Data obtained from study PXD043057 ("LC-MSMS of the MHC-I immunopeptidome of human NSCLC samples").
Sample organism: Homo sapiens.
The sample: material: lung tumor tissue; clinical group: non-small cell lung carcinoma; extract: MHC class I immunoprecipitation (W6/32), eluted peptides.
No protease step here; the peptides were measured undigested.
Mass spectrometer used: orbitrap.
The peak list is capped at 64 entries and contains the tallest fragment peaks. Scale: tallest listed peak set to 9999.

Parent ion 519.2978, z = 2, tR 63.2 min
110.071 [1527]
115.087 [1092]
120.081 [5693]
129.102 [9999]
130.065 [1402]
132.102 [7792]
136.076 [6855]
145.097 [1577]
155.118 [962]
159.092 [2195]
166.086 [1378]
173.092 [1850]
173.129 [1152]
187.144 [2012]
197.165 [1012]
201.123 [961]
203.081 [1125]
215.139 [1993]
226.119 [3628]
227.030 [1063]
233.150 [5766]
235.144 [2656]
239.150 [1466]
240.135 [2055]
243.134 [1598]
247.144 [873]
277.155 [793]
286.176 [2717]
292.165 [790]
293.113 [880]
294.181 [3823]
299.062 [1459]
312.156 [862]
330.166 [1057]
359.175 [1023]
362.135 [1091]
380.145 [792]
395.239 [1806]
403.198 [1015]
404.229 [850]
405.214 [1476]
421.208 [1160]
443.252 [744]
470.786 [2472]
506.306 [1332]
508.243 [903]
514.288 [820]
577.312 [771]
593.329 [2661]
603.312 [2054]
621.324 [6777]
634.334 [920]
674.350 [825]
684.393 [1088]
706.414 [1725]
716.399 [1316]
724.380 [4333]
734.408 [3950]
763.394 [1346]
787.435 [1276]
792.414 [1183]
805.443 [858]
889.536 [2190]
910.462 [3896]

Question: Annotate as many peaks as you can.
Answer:
  132.102 y1 +L
  233.150 y2 +T
  292.165 b2 +KY
  421.208 b3 +E
  508.243 b4 +S
  621.324 b5 +I
  734.408 b6 +I
  805.443 b7 +A
  215.139 y2-H2O
  286.176 y3-H2O
  403.198 b3-H2O
  603.312 b5-H2O
  716.399 b6-H2O
  787.435 b7-H2O
  593.329 a5
  706.414 a6
  312.156 internal-ESI-H2O
  330.166 internal-ESI
  362.135 internal-YES-H2O
  380.145 internal-YES
  443.252 internal-ESII
  136.076 imm(Y)

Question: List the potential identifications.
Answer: KYESIIATL
Probability: 0.99

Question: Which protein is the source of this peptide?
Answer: AP-2 complex subunit beta (AP2B1, P63010), residues 424 to 432.

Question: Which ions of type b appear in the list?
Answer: b2, b3, b4, b5, b6 and b7.

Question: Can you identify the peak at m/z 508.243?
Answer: mz=508.243; ion=b4; description=the first 4 residues (KYES), charge 1+

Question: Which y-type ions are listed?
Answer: y1 and y2.